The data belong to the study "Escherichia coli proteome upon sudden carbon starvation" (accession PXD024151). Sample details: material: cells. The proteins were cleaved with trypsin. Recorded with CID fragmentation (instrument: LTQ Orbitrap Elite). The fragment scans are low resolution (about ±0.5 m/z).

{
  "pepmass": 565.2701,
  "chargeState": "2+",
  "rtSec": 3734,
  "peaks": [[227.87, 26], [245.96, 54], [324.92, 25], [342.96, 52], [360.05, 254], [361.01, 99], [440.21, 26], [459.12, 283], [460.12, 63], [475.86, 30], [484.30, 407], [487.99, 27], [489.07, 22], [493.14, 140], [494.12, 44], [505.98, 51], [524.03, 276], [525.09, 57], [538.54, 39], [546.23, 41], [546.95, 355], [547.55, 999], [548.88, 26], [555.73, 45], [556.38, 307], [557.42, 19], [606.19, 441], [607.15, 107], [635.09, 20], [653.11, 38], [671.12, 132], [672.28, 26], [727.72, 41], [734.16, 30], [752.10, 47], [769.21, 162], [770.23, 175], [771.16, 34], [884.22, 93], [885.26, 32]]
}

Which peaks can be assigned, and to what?
- b3-H2O, 227.87
- y3, 360.05
- b4, 361.01
- y4, 459.12
- y4 isotope, 460.12
- y8-H2O^2, 484.30
- y8^2, 493.14
- b5-H2O, 505.98
- b5, 524.03
- b5 isotope, 525.09
- precursor-H2O^2, 556.38
- y5, 606.19
- y5 isotope, 607.15
- b6-H2O, 653.11
- b6, 671.12
- b6 isotope, 672.28
- y6, 769.21
- b7, 770.23
- b7 isotope, 771.16
- b8 or y7, 884.22

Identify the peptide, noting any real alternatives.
{"GSTDYFVNAR": "99%"}